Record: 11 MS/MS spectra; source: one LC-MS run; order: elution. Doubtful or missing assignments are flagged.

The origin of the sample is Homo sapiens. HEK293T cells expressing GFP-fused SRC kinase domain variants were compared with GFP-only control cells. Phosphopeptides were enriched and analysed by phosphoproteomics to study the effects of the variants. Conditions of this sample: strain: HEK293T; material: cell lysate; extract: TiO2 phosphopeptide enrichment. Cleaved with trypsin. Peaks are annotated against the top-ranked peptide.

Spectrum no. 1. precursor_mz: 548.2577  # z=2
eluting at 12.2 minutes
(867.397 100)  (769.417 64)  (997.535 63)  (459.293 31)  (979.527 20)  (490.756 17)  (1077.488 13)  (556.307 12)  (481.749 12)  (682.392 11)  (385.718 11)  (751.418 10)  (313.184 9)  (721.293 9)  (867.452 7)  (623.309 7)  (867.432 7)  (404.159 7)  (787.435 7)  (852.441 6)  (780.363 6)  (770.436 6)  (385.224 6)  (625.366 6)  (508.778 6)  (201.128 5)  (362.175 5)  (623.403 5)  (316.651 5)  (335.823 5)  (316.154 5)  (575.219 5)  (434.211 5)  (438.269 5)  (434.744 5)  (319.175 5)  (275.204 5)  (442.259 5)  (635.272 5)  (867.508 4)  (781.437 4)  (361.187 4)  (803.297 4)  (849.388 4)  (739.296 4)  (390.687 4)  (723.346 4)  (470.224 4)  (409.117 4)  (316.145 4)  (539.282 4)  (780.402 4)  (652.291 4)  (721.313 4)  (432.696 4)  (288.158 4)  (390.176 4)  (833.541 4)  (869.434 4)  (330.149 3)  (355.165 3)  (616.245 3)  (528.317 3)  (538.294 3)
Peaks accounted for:
275.204 y2
459.293 y4
723.346 y6
362.175 y6²⁺
780.363 y7
390.687 y7²⁺
867.397 y8
316.154 b3
470.224 b5
528.317 y5-H3PO4
625.366 y6-H3PO4
313.184 y6-H3PO4²⁺
682.392 y7-H3PO4
769.417 y8-H3PO4
849.388 y8-H2O
355.165 b4-H2O
803.297 b8-H2O
288.158 a3
Possible sequences:
  DISGPS[Phospho]PSKK (near certain)
PTMs: phosphorylation on S6
Calculated monoisotopic mass: 1094.5009 Da
Error: -0.1 ppm
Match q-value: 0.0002
From protein: Methylthioribulose-1-phosphate dehydratase (APIP, Q96GX9)

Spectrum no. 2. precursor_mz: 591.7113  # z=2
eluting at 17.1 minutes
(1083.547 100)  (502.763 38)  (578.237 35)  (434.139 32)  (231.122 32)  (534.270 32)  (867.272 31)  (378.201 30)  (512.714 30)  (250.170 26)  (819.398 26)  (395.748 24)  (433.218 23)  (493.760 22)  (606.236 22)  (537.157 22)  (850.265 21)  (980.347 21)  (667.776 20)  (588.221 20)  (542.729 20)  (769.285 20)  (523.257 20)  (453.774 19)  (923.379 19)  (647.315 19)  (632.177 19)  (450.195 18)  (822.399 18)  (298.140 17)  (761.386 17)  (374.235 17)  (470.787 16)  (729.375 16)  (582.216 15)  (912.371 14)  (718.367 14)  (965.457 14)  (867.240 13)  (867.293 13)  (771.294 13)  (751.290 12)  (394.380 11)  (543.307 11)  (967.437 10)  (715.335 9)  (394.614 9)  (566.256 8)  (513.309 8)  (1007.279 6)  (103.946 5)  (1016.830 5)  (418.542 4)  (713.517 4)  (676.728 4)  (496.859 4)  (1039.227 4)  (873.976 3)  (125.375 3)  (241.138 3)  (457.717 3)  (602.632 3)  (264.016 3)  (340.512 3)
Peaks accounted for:
867.272 y6
434.139 y6²⁺
980.347 y7
566.256 b5
606.236 y5-H3PO4
769.285 y6-H3PO4
298.140 b3-H2O
542.729 prec-H3PO4²⁺
Possible sequences:
  SDLYSS[Phospho]C[Carbamidomethyl]DR (toss-up)
  SDLYS[Phospho]SC[Carbamidomethyl]DR (toss-up)
Positional isomers that this scan does not fully resolve.
From protein: RNA binding motif protein, X-linked-like-1 (RBMXL1, Q96E39)

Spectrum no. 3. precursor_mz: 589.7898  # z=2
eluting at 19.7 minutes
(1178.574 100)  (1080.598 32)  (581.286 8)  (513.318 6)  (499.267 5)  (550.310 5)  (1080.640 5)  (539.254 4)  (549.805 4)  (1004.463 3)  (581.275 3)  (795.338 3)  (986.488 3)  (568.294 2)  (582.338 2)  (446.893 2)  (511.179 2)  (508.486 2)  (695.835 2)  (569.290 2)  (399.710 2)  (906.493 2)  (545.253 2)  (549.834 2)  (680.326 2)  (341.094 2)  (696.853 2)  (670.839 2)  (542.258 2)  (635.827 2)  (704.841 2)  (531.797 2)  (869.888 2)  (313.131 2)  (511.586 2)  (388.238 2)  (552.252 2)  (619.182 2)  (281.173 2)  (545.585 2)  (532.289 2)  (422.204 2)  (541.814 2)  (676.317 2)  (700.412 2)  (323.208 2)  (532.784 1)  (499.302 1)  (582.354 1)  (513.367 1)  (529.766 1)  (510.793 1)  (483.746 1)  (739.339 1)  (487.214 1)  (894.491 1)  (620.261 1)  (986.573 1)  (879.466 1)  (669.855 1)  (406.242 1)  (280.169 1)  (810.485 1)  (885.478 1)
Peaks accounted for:
513.318 y4
795.338 y6
499.267 b4
1004.463 b8
582.338 y5-H3PO4
568.294 b5-H3PO4
906.493 b8-H3PO4
581.275 prec-NH3²⁺
1178.574 prec
Possible sequences:
  NRLDS[Phospho]PQIR (very likely)
PTMs: phosphorylation on S5
Calculated monoisotopic mass: 1177.5605 Da
Error: +3.9 ppm
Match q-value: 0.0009
From protein: SLIT-ROBO Rho GTPase-activating protein 2 (SRGAP2, O75044)

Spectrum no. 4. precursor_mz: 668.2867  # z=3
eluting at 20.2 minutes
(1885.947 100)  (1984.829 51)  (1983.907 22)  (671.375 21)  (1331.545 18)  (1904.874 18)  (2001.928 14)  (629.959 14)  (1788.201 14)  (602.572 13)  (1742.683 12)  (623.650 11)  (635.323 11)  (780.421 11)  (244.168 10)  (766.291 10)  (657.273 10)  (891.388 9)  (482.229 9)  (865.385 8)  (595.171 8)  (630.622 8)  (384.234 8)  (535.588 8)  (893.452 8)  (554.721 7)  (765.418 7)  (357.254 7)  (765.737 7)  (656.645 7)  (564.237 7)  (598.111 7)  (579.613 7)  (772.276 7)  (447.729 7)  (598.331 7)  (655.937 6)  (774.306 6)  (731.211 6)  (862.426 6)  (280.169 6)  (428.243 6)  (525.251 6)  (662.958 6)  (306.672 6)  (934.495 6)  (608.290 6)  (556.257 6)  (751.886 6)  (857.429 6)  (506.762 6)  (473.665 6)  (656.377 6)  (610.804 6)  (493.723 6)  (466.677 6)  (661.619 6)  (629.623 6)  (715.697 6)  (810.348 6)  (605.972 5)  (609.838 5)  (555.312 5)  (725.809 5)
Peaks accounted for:
244.168 y2
555.312 y5
780.421 y7
934.495 y9
774.306 b13²⁺
Possible sequences:
  QEEEDRDS[Phospho]PGPQVPDPK (very likely)
PTMs: phosphorylation on S8
Calculated monoisotopic mass: 2001.8317 Da
Error: +3.3 ppm
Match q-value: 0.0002
From protein: Pleckstrin homology-like domain family B member 3 (PHLDB3, Q6NSJ2)

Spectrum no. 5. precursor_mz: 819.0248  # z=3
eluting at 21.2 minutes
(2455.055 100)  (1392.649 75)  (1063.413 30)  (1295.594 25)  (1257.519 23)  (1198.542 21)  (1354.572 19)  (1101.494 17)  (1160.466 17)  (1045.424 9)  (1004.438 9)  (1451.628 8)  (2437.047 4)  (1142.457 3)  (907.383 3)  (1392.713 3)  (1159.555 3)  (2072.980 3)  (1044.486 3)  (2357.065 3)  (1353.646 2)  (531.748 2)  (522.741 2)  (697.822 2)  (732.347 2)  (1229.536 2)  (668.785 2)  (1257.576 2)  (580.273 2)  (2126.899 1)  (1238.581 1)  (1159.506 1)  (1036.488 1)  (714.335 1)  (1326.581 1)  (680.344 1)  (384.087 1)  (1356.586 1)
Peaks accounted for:
907.383 y8
1004.438 y9
1101.494 y10
1198.542 y11
1295.594 y12
1392.649 y13
732.347 y14²⁺
1036.488 y19²⁺
1063.413 b9
1160.466 b10
1257.519 b11
1354.572 b12
1451.628 b13
1142.457 b10-H2O
531.748 b10-H3PO4²⁺
580.273 b11-H3PO4²⁺
668.785 b12-H2O²⁺
1353.646 b13-H3PO4
1326.581 a12
2455.055 prec
Possible sequences:
  ESS[Phospho]PPREEAPPPPPPTEDSC[Carbamidomethyl]AK (likely)
  ES[Phospho]SPPREEAPPPPPPTEDSC[Carbamidomethyl]AK (long shot)
Positional isomers that this scan does not fully resolve.
From protein: DNA-binding protein SATB2 (SATB2, Q9UPW6)

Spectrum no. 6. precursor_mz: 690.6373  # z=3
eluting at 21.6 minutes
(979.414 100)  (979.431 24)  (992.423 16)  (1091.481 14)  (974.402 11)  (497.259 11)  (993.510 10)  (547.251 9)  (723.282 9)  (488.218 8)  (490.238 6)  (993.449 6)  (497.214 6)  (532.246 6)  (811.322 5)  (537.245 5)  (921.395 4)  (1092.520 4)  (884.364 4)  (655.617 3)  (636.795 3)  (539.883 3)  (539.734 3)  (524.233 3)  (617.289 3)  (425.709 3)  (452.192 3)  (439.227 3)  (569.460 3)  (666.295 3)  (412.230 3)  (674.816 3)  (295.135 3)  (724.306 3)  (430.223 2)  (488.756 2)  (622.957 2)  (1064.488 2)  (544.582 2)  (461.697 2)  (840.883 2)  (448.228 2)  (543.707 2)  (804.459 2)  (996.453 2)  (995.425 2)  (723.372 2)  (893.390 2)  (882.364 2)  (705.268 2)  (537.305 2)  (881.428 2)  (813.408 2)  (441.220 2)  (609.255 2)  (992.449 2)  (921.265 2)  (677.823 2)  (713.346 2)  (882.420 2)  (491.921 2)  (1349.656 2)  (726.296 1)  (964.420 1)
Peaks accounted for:
609.255 y5
724.306 y6
811.322 y7
882.364 y8
979.414 y9
539.734 y10²⁺
723.282 b6
921.395 b8
992.423 b9
1091.481 b10
713.346 y7-H3PO4
881.428 y9-H3PO4
441.220 b4-H3PO4
705.268 b6-H2O
452.192 b8-H2O²⁺
974.402 b9-H2O
993.510 b10-H3PO4
497.259 b10-H3PO4²⁺
537.245 b10-H2O²⁺
893.390 a8
964.420 a9
537.305 int. PTAVPA
Possible sequences:
  RSS[Phospho]QPSPTAVPASDS[Phospho]PPTK (long shot)
  RS[Phospho]SQPSPTAVPASDS[Phospho]PPTK (long shot)
  RSSQPS[Phospho]PTAVPASDS[Phospho]PPTK (long shot)
  RSS[Phospho]QPSPTAVPASDSPPT[Phospho]K (long shot)
Positional isomers that this scan does not fully resolve.
From protein: MAP7 domain-containing protein 1 (MAP7D1, Q3KQU3)

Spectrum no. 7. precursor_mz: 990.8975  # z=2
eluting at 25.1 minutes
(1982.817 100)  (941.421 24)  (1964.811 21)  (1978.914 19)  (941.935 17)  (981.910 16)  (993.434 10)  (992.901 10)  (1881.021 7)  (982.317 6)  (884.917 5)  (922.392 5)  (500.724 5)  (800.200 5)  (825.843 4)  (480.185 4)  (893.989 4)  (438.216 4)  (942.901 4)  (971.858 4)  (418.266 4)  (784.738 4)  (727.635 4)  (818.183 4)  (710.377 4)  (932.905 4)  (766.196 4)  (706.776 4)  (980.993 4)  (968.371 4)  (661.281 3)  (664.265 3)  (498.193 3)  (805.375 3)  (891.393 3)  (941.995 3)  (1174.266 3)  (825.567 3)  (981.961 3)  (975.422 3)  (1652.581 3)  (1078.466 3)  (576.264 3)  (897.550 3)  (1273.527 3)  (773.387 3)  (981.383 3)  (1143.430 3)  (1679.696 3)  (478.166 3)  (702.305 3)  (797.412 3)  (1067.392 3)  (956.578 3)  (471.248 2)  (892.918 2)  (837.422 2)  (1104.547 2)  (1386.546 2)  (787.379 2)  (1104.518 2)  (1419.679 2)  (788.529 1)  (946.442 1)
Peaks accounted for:
418.266 y4
710.377 y6
797.412 y7
1104.518 y10
1386.546 y12
498.193 b4
891.393 y16-H3PO4²⁺
480.185 b4-H2O
664.265 b6-H3PO4
1679.696 b15-H3PO4
981.910 prec-H2O²⁺
Possible sequences:
  TTKS[Phospho]PS[Phospho]DSGYSYETIGK (toss-up)
  TT[Phospho]KSPS[Phospho]DSGYSYETIGK (long shot)
  T[Phospho]TKSPS[Phospho]DSGYSYETIGK (long shot)
Positional isomers that this scan does not fully resolve.

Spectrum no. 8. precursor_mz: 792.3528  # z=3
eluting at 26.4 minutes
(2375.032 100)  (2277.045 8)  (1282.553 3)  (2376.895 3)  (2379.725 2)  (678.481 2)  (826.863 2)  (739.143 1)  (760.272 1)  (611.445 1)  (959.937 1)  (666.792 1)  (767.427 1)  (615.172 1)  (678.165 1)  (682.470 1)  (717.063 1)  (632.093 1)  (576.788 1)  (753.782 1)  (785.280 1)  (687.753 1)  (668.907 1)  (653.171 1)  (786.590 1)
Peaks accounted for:
959.937 b18-H2O²⁺
2375.032 prec
Possible sequences:
  TDHGAEIVYKS[Phospho]PVVSGDTS[Phospho]PR (long shot)
  TDHGAEIVYKS[Phospho]PVVS[Phospho]GDTSPR (long shot)
  TDHGAEIVYKS[Phospho]PVVSGDT[Phospho]SPR (long shot)
Positional isomers that this scan does not fully resolve.

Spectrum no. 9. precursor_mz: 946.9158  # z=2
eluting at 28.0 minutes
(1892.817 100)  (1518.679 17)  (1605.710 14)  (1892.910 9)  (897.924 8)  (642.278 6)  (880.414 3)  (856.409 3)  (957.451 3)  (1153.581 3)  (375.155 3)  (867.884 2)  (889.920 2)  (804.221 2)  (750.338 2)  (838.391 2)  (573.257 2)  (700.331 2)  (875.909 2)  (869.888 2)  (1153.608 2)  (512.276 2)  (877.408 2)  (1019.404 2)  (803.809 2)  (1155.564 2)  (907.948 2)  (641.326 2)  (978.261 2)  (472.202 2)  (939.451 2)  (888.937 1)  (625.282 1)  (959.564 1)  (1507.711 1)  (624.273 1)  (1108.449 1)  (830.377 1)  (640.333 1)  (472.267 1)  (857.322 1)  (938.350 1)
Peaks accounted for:
640.333 y6
856.409 y8
957.451 y9
1153.581 y11
1518.679 y14
1605.710 y15
867.884 y16²⁺
375.155 b4
472.202 b5
573.257 b6
642.278 b7-H3PO4
838.391 b9-H3PO4
939.451 b10-H3PO4
1019.404 b10-H2O
897.924 prec-H3PO4²⁺
1892.817 prec
Possible sequences:
  SAESPTS[Phospho]PVTSETGSTFK (very likely)
PTMs: phosphorylation on S7
Calculated monoisotopic mass: 1891.8088 Da
Error: +4.3 ppm
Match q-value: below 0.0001
From protein: A-kinase anchor protein 12 (AKAP12, Q02952)

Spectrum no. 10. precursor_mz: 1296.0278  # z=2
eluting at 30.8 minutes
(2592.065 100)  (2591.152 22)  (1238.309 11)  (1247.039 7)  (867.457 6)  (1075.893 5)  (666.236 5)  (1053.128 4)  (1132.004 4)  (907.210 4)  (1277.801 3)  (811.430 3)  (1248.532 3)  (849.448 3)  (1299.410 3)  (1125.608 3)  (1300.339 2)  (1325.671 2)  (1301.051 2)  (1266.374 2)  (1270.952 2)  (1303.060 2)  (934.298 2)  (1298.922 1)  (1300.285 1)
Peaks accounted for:
867.457 y8
1325.671 y14
666.236 b6
1266.374 b12
849.448 y8-H2O
1247.039 prec-H3PO4²⁺
Possible sequences:
  YSQGDDDGSS[Phospho]SSGGSSVAGSQSTLFK (long shot)
  YSQGDDDGS[Phospho]SSSGGSSVAGSQSTLFK (long shot)
  YSQGDDDGSSS[Phospho]SGGSSVAGSQSTLFK (long shot)
  YSQGDDDGSSSS[Phospho]GGSSVAGSQSTLFK (long shot)
Positional isomers that this scan does not fully resolve.

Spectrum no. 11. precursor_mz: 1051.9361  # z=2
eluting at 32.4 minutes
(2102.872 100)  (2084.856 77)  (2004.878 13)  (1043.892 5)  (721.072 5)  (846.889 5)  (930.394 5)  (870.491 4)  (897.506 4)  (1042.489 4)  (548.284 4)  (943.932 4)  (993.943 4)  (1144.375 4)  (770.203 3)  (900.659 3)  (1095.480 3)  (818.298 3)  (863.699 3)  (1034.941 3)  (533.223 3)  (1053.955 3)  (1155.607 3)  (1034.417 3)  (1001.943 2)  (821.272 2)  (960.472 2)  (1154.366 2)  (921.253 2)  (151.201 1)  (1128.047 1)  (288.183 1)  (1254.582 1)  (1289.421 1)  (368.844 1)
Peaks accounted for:
1155.607 y11
846.889 y15²⁺
930.394 y16²⁺
1144.375 b9
2102.872 prec
Possible sequences:
  ENS[Phospho]PC[Carbamidomethyl]VT[Phospho]PVSTATHSLSR (toss-up)